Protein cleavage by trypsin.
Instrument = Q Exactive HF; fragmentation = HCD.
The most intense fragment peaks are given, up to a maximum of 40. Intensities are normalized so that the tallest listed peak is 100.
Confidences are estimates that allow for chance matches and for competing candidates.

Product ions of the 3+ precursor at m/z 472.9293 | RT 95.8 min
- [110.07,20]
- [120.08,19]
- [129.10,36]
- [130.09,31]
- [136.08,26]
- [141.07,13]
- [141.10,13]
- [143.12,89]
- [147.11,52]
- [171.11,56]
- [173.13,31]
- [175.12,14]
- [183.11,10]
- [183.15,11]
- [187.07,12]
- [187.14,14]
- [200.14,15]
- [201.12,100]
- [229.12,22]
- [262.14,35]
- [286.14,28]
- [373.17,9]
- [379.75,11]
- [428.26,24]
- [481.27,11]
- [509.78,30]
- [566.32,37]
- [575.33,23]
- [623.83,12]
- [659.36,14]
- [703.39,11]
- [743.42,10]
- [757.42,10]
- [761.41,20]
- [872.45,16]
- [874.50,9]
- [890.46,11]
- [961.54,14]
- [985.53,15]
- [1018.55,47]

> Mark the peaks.
147.11	y1 +K
262.14	y2 +D
761.41	y6
874.50	y7 +L
481.27	y8^2 +S
1018.55	y9 +G
509.78	y9^2
566.32	y10^2 +L
623.83	y11^2 +D
659.36	y12^2 +A
171.11	b2 +VA
286.14	b3 +D
129.10	y1-H2O
130.09	y1-NH3
373.17	y3-H2O
143.12	a2
173.13	int SL-CO
183.11	int SL-H2O
187.07	int AD
201.12	int SL
229.12	int DL

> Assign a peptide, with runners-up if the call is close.
VADLGSLTRLEDK [confident, 99%]

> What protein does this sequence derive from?
Paramyosin (unc-15, P10567, Caenorhabditis elegans), residues 29 to 41.

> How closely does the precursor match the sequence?
Since the calculated m/z is 472.9279, the error works out to +2.9 ppm.